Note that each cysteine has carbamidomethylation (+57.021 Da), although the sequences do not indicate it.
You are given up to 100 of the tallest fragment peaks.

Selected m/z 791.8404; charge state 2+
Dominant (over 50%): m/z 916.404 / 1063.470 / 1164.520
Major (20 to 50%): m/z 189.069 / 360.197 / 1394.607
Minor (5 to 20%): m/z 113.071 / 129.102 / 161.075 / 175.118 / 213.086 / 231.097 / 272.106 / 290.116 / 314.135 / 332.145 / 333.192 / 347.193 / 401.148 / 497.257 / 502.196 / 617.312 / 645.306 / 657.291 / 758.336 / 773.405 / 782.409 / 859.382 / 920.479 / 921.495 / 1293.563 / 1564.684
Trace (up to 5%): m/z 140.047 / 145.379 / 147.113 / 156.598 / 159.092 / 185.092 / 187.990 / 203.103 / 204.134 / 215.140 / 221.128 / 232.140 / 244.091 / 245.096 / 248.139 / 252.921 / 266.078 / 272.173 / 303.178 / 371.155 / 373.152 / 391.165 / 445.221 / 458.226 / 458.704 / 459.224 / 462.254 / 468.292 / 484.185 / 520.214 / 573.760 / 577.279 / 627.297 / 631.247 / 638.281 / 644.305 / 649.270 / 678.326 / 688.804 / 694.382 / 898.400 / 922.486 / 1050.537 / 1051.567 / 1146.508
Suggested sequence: GMTETFGTTCHGAGR
Assignment confidence: 99%
Molecular formula: C63H99N21O23S2; Backbone bonds with an ion: 13 of 14; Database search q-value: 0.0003; Protein's organism: Nematostella vectensis
Marked peaks:
  161.075 a2
  175.118 y1
  185.092 int. TT-H2O
  189.069 b2
  203.103 int. TT
  213.086 int. TE-H2O
  231.097 int. TE
  232.140 y2
  272.106 b3-H2O
  290.116 b3
  303.178 y3
  314.135 int. TET-H2O
  332.145 int. TET
  360.197 y4
  371.155 y7-NH3(2+)
  401.148 b4-H2O
  458.704 y9(2+)
  497.257 y5
  502.196 b5-H2O
  573.760 y11-H2O(2+)
  638.281 y12-H2O(2+)
  649.270 b6-H2O
  657.291 y6
  688.804 y13-H2O(2+)
  758.336 y7
  859.382 y8
  898.400 y9-H2O
  916.404 y9
  1063.470 y10
  1146.508 y11-H2O
  1164.520 y11
  1293.563 y12
  1394.607 y13

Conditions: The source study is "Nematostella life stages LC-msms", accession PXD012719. The origin of the sample is Nematostella vectensis. Digestion of the proteins employed trypsin. Measured on Q Exactive. Note that fragments of known charge are reported as if singly charged.